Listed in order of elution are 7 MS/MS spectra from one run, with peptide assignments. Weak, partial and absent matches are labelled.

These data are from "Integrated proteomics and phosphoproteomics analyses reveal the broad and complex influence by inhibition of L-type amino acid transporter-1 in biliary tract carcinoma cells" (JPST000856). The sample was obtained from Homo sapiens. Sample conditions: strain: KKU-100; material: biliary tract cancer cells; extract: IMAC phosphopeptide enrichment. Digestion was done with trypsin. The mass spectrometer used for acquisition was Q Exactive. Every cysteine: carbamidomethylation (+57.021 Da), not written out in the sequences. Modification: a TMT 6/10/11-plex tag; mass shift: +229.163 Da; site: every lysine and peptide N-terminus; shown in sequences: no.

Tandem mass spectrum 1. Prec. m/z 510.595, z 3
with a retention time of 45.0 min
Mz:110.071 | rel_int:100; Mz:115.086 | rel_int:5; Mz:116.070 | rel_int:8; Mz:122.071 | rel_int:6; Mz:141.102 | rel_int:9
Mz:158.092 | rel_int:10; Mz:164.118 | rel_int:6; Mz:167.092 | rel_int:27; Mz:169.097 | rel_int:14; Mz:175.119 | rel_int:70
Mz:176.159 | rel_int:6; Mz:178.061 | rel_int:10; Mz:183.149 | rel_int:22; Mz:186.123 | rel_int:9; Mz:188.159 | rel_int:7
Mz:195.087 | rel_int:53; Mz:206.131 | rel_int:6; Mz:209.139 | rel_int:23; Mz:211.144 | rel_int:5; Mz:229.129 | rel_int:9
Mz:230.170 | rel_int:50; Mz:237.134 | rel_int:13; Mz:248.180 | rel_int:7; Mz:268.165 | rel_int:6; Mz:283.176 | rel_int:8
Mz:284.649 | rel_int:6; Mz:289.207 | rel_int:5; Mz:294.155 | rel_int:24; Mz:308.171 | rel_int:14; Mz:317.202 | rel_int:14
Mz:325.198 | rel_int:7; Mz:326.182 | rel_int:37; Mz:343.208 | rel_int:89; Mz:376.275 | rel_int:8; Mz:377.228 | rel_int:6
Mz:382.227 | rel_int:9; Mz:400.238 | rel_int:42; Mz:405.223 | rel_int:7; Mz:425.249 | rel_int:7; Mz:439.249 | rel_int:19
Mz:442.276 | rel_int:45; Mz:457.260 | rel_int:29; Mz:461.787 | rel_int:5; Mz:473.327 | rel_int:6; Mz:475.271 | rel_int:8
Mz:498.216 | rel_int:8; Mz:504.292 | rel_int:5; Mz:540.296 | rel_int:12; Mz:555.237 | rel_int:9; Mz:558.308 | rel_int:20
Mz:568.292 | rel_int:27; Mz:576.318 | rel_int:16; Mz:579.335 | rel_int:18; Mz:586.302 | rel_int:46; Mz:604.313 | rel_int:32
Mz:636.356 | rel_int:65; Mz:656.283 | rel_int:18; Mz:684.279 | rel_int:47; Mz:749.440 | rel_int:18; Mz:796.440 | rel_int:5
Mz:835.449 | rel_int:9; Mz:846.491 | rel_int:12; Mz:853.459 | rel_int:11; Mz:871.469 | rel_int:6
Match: ST[+79.9663]GEPLGHVPAR
How sure: 95%
Not ruled out: none
Theoretical neutral mass: 1528.7602 Da
Species: Homo sapiens
Residues the ladder does not order: P10-A11
Fragment annotation: 175.12 -> y(1), 343.21 -> y(3), 442.28 -> y(4), 579.34 -> y(5), 636.36 -> y(6), 749.44 -> y(7), 846.49 -> y(8), 317.20 -> b(1), 498.22 -> b(2), 555.24 -> b(3), 684.28 -> b(4), 158.09 -> y(1)-NH3, 229.13 -> y(2)-NH3, 325.20 -> y(3)-H2O, 326.18 -> y(3)-NH3, 425.25 -> y(4)-NH3, 400.24 -> b(2)-H3PO4, 457.26 -> b(3)-H3PO4, 586.30 -> b(4)-H3PO4, 796.44 -> b(6)-H3PO4, 853.46 -> b(7)-H3PO4, 289.21 -> a(1), 656.28 -> a(4), 141.10 -> internal PA-CO, 167.09 -> internal GH-CO, 169.10 -> internal PA, 183.15 -> internal PL-CO, 195.09 -> internal GH, 209.14 -> internal HV-CO, 211.14 -> internal PL, 237.13 -> internal HV, 268.17 -> internal PLG, 294.16 -> internal GHV, 308.17 -> internal LGH, 405.22 -> internal PLGH, 504.29 -> internal PLGHV, 110.07 -> H immonium, 230.17 -> cleaved tag

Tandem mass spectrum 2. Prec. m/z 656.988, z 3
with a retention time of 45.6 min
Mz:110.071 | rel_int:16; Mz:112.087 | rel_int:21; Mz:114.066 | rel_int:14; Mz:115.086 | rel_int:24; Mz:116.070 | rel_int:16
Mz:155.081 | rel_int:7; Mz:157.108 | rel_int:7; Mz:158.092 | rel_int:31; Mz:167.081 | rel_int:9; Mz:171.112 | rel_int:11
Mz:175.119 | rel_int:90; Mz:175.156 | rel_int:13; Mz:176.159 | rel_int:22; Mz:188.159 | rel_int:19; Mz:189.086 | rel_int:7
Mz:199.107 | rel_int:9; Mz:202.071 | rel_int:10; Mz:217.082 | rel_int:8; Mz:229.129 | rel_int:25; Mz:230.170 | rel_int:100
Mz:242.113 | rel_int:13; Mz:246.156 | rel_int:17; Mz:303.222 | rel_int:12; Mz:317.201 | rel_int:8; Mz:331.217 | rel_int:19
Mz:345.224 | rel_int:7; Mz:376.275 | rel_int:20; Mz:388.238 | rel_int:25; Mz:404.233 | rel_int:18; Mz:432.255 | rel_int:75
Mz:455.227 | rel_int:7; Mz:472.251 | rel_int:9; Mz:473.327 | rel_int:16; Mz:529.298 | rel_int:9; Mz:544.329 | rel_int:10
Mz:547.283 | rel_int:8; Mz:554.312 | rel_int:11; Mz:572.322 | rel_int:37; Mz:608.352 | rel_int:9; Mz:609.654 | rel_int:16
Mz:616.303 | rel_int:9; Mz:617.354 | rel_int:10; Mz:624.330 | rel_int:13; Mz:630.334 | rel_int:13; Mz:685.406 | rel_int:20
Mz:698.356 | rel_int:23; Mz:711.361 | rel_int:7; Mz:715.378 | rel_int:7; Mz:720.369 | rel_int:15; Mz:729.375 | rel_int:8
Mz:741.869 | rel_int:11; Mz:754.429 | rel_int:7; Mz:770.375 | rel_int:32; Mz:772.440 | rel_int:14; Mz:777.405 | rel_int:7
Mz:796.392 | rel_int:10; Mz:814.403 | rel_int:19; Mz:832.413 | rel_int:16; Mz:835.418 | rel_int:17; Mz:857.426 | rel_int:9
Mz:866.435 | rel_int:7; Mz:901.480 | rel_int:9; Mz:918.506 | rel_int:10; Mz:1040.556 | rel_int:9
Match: TGPSLSERPTS[+79.9663]DSVAR
How sure: 85%
Not ruled out: TGPSLSERPT[+79.9663]SDSVAR (15%)
Theoretical neutral mass: 1967.9516 Da
Species: Homo sapiens
Residues the ladder does not order: P3-S4, P9-S11
Fragment annotation for the first candidate: 175.12 -> y(1), 246.16 -> y(2), 345.22 -> y(3), 432.26 -> y(4), 547.28 -> y(5), 331.22 -> b(1), 388.24 -> b(2), 572.32 -> b(4), 685.41 -> b(5), 772.44 -> b(6), 901.48 -> b(7), 529.30 -> b(8)^2+, 157.11 -> y(1)-H2O, 158.09 -> y(1)-NH3, 229.13 -> y(2)-NH3, 616.30 -> y(6)-H3PO4, 814.40 -> y(8)-H3PO4, 554.31 -> b(4)-H2O, 754.43 -> b(6)-H2O, 1040.56 -> b(8)-NH3, 720.37 -> b(12)-H3PO4^2+, 303.22 -> a(1), 544.33 -> a(4), 624.33 -> precursor-H3PO4^3+, 155.08 -> internal GP, 171.11 -> internal VA, 189.09 -> internal SE-CO, 199.11 -> internal PT, 217.08 -> internal SE, 242.11 -> internal GPS, 112.09 -> R-NH3 immonium, 230.17 -> cleaved tag

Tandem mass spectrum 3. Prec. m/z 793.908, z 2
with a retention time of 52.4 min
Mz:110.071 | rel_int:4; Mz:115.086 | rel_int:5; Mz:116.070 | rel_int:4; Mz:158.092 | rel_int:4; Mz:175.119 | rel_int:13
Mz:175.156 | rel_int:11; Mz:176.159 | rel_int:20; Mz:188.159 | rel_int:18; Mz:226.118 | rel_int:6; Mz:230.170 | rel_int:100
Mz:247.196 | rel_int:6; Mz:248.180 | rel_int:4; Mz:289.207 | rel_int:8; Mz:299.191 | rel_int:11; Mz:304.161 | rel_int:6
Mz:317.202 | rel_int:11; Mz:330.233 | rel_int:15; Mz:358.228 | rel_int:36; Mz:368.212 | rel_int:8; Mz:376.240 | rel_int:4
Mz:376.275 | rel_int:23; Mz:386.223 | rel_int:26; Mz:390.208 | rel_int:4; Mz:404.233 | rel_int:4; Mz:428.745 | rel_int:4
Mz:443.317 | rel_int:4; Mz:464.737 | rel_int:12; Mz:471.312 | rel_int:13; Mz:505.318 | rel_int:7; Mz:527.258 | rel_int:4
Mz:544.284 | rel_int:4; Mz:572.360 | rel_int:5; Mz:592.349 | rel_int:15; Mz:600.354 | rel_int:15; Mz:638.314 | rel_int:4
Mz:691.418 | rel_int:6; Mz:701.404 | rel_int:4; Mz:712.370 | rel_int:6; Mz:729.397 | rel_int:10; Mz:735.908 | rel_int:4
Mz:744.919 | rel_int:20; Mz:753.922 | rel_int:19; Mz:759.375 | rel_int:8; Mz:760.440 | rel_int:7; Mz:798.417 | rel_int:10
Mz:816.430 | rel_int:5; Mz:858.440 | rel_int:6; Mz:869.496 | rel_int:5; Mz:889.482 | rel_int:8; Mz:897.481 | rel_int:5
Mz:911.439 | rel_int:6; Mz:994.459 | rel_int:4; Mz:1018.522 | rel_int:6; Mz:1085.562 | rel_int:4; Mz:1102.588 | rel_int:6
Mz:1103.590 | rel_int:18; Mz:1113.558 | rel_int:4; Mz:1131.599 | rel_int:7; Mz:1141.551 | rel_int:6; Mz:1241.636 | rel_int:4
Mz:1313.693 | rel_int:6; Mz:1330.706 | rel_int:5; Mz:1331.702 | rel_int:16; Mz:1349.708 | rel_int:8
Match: QLEES[+79.9663]VSEK
How sure: 99%
Not ruled out: none
Theoretical neutral mass: 1585.8006 Da
Species: Homo sapiens
Residues the ladder does not order: none
Fragment annotation: 376.28 -> y(1), 505.32 -> y(2), 592.35 -> y(3), 691.42 -> y(4), 358.23 -> b(1), 471.31 -> b(2), 600.35 -> b(3), 729.40 -> b(4), 760.44 -> y(5)-H3PO4, 889.48 -> y(6)-H3PO4, 1018.52 -> y(7)-H3PO4, 1131.60 -> y(8)-H3PO4, 712.37 -> b(4)-NH3, 798.42 -> b(5)-H3PO4, 897.48 -> b(6)-H3PO4, 1113.56 -> b(8)-H3PO4, 330.23 -> a(1), 443.32 -> a(2), 572.36 -> a(3), 701.40 -> a(4), 744.92 -> precursor-H3PO4^2+, 230.17 -> cleaved tag

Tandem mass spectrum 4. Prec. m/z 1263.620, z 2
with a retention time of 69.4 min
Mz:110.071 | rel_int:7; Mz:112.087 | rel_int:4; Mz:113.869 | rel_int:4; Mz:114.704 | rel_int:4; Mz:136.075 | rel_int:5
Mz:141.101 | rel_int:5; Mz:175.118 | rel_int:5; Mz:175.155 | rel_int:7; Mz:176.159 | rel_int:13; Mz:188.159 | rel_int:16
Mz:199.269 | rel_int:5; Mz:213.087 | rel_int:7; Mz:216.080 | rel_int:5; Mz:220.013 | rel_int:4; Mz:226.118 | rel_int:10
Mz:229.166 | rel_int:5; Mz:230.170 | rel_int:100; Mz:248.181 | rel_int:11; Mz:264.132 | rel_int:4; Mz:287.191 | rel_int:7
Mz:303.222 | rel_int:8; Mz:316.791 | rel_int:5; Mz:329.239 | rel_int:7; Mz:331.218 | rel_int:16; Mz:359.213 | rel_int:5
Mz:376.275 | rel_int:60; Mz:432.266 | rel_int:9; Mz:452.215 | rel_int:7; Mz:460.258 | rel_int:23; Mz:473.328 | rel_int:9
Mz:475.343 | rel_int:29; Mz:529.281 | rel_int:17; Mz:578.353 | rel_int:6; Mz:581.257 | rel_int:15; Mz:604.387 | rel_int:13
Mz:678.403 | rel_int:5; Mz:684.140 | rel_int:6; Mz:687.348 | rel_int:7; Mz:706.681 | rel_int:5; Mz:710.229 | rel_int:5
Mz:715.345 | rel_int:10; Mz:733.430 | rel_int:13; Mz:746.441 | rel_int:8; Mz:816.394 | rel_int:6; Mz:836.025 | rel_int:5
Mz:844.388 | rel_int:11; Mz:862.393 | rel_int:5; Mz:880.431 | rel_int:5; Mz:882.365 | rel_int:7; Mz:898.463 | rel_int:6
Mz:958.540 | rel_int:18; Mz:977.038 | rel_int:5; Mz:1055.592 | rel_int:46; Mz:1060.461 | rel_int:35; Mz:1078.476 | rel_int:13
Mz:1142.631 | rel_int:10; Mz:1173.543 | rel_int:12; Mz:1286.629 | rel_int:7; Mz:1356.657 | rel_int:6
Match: TES[+79.9663]GEETDLISPPQEEVK
How sure: 85%
Not ruled out: TESGEET[+79.9663]DLISPPQEEVK (10%)
Theoretical neutral mass: 2525.2192 Da
Species: Homo sapiens
Residues the ladder does not order: S3-I10, P13-Q14
Fragment annotation for the first candidate: 376.28 -> y(1), 475.34 -> y(2), 604.39 -> y(3), 733.43 -> y(4), 958.54 -> y(6), 1055.59 -> y(7), 1142.63 -> y(8), 331.22 -> b(1), 460.26 -> b(2), 529.28 -> b(3)-H3PO4, 715.35 -> b(5)-H3PO4, 844.39 -> b(6)-H3PO4, 1060.46 -> b(8)-H3PO4, 1173.54 -> b(9)-H3PO4, 1286.63 -> b(10)-H3PO4, 303.22 -> a(1), 432.27 -> a(2), 226.12 -> internal PQ, 452.22 -> internal PPQE, 581.26 -> internal PPQEE, 230.17 -> cleaved tag

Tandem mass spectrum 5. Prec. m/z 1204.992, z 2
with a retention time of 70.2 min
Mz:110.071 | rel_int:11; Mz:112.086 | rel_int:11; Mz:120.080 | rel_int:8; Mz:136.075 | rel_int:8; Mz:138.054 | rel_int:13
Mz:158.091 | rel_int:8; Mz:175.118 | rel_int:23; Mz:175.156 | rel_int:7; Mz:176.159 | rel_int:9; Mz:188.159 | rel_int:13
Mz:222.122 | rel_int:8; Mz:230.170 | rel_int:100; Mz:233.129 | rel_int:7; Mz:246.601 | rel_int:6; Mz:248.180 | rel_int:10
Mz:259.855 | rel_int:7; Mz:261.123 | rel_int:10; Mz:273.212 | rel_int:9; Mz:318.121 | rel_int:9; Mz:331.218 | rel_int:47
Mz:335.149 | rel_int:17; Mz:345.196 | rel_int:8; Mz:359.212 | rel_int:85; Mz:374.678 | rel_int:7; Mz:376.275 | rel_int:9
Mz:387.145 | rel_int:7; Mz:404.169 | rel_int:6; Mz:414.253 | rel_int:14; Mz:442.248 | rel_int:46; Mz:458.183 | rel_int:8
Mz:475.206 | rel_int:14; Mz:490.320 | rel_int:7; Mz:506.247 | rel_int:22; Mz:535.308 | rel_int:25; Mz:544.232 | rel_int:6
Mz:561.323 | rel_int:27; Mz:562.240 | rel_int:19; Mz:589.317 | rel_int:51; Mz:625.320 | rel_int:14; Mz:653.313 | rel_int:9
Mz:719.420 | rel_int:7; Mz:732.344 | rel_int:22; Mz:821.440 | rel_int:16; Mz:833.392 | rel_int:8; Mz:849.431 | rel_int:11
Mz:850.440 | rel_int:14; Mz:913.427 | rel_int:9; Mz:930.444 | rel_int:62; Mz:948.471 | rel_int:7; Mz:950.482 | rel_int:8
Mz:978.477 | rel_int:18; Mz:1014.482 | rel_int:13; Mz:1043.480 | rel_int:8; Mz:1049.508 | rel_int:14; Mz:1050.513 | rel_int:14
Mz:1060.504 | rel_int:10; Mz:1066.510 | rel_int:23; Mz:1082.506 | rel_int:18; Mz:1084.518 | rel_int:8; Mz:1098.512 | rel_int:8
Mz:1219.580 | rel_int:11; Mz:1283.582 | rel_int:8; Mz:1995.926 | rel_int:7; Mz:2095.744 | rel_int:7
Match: EM[+15.9949]FPYEAST[+79.9663]PTGISAS[+79.9663]CR
How sure: 65%
Not ruled out: EM[+15.9949]FPYEAS[+79.9663]TPTGISAS[+79.9663]CR (30%)
Species: Homo sapiens
Fragment annotation for the first candidate: 175.12 -> y(1), 335.15 -> y(2), 359.21 -> b(1), 506.25 -> b(2), 653.31 -> b(3), 913.43 -> b(5), 158.09 -> y(1)-NH3, 318.12 -> y(2)-NH3, 404.17 -> y(3)-H3PO4, 475.21 -> y(4)-H3PO4, 562.24 -> y(5)-H3PO4, 833.39 -> y(8)-H3PO4, 930.44 -> y(9)-H3PO4, 442.25 -> b(2)-CH4SO, 589.32 -> b(3)-CH4SO, 849.43 -> b(5)-CH4SO, 978.48 -> b(6)-CH4SO, 1049.51 -> b(7)-CH4SO, 1283.58 -> b(9)-H3PO4, 331.22 -> a(1), 625.32 -> a(3), 112.09 -> R-NH3 immonium, 120.08 -> F immonium, 136.08 -> Y immonium, 230.17 -> cleaved tag, 1050.51 -> b(7)-CH4SO isotope

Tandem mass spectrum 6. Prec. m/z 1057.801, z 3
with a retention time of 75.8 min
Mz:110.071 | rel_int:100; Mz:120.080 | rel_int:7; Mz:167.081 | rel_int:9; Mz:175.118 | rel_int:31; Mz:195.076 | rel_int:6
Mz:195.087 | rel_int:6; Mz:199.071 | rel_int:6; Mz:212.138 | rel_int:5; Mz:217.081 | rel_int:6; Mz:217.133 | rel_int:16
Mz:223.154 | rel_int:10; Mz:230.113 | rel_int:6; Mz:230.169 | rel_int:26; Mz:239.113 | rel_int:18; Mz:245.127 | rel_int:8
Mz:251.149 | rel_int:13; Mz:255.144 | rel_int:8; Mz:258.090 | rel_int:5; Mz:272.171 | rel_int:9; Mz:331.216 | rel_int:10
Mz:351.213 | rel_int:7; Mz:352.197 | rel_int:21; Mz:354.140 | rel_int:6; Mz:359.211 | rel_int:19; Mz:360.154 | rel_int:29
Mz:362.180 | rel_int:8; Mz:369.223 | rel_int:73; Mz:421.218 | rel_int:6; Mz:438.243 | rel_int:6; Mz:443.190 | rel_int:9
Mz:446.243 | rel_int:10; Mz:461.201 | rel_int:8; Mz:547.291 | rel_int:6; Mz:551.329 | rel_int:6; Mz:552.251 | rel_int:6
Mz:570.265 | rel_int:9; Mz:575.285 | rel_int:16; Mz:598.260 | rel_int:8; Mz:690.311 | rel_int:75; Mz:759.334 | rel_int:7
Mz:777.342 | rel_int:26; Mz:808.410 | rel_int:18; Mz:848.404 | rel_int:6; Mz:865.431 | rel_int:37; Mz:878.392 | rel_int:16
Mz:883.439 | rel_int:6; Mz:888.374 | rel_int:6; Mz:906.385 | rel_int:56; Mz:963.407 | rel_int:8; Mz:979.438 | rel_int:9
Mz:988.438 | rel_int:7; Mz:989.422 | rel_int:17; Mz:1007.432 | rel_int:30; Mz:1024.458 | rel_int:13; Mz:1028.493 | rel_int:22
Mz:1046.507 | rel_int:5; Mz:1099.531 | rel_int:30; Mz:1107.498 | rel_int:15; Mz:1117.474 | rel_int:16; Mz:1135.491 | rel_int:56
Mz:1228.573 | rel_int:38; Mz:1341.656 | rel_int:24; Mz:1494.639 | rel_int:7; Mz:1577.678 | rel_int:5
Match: ESEDSETQPFDTHLEAYGPCLS[+79.9663]PPR
How sure: 99%
Not ruled out: none
Theoretical neutral mass: 3170.3743 Da
Species: Homo sapiens
Residues the ladder does not order: P9-D11, T12-Y17, G18-S22
Fragment annotation: 175.12 -> y(1), 272.17 -> y(2), 369.22 -> y(3), 963.41 -> y(8), 359.21 -> b(1), 446.24 -> b(2), 575.29 -> b(3), 690.31 -> b(4), 777.34 -> b(5), 906.39 -> b(6), 1007.43 -> b(7), 1135.49 -> b(8), 1494.64 -> b(11), 255.14 -> y(2)-NH3, 351.21 -> y(3)-H2O, 352.20 -> y(3)-NH3, 438.24 -> y(4)-H3PO4, 551.33 -> y(5)-H3PO4, 808.41 -> y(7)-H3PO4, 865.43 -> y(8)-H3PO4, 1028.49 -> y(9)-H3PO4, 1099.53 -> y(10)-H3PO4, 1228.57 -> y(11)-H3PO4, 1341.66 -> y(12)-H3PO4, 759.33 -> b(5)-H2O, 888.37 -> b(6)-H2O, 989.42 -> b(7)-H2O, 1117.47 -> b(8)-H2O, 1577.68 -> b(12)-H2O, 331.22 -> a(1), 547.29 -> a(3), 878.39 -> a(6), 979.44 -> a(7), 1107.50 -> a(8), 199.07 -> internal SE-H2O, 217.08 -> internal SE, 217.13 -> internal PF-CO, 223.15 -> internal HL-CO, 230.11 -> internal TQ, 239.11 -> internal TH, 245.13 -> internal PF, 251.15 -> internal HL, 258.09 -> internal PC, 354.14 -> internal DTH, 360.15 -> internal PFD, 461.20 -> internal PFDT, 598.26 -> internal PFDTH, 110.07 -> H immonium, 120.08 -> F immonium, 230.17 -> cleaved tag

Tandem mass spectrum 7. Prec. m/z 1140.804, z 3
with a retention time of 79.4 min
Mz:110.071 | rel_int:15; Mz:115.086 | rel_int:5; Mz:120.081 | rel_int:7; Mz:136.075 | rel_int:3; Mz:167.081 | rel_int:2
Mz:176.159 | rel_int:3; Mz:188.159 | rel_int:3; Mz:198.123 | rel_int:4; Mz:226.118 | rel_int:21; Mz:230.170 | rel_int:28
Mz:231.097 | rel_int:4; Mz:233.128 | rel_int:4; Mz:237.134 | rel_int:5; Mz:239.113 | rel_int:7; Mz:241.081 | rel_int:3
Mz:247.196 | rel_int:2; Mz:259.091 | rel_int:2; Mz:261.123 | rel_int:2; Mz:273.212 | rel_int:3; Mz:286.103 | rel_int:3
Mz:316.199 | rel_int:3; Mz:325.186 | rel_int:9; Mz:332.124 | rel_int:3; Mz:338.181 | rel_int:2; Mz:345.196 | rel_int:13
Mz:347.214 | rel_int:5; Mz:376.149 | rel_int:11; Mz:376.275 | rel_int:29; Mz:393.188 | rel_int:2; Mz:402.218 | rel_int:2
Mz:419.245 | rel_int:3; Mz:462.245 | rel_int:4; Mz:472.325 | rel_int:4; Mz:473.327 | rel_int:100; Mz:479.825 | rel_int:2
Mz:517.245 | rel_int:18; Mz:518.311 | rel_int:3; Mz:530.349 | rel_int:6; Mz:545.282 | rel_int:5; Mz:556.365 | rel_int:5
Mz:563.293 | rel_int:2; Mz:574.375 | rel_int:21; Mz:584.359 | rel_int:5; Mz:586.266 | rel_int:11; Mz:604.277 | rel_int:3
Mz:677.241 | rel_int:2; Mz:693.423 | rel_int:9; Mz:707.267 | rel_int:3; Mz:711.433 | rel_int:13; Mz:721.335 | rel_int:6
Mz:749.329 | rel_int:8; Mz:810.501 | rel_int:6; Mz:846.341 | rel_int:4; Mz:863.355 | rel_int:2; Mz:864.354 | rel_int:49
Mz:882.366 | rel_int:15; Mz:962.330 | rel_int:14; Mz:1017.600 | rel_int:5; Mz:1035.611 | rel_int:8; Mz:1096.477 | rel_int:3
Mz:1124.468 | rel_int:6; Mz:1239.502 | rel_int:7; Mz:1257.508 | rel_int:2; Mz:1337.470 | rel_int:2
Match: DGDS[+79.9663]YDPYDFS[+79.9663]DTEEEMPQVHTPK
How sure: 60%
Not ruled out: DGDS[+79.9663]YDPYDFSDT[+79.9663]EEEMPQVHTPK (40%)
Species: Homo sapiens
Fragment annotation for the first candidate: 376.28 -> y(1), 473.33 -> y(2), 574.38 -> y(3), 711.43 -> y(4), 810.50 -> y(5), 1035.61 -> y(7), 518.31 -> y(7)^2+, 345.20 -> b(1), 402.22 -> b(2), 517.25 -> b(3), 962.33 -> b(6), 1337.47 -> b(9), 556.37 -> y(3)-H2O, 693.42 -> y(4)-H2O, 347.21 -> y(4)-H2O^2+, 1017.60 -> y(7)-H2O, 586.27 -> b(4)-H3PO4, 749.33 -> b(5)-H3PO4, 864.35 -> b(6)-H3PO4, 1124.47 -> b(8)-H3PO4, 1239.50 -> b(9)-H3PO4, 198.12 -> internal PQ-CO, 226.12 -> internal PQ, 231.10 -> internal TE, 233.13 -> internal PY-CO, 237.13 -> internal VH, 239.11 -> internal HT, 241.08 -> internal EE-H2O, 259.09 -> internal EE, 261.12 -> internal PY, 325.19 -> internal PQV, 338.18 -> internal VHT, 376.15 -> internal YDP, 462.25 -> internal PQVH, 563.29 -> internal PQVHT, 110.07 -> H immonium, 120.08 -> F immonium, 136.08 -> Y immonium, 230.17 -> cleaved tag